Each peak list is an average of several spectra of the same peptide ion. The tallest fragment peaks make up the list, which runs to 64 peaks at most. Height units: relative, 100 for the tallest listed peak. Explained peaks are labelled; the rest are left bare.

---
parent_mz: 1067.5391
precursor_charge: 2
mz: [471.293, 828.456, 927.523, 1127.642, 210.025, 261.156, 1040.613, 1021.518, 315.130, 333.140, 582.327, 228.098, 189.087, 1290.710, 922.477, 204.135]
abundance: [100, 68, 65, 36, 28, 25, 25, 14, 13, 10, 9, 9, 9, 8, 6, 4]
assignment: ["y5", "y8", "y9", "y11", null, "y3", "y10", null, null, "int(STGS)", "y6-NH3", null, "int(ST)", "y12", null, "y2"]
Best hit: M(+15.99)HARSTGSYSLVTQQPLGGK - 85%
Modifications: oxidation on M1
Formula: C90H148N28O30S
Protein match: DNA-directed RNA polymerase subunit beta (rpoB, P0A8V2)
Location: 1243-1262
Taxon: Escherichia coli
Stretches of unproven order: M1-S8, T13-Q15, P16-L17, G19-K20

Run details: The sample was taken from Escherichia coli. Fragmentation: HCD.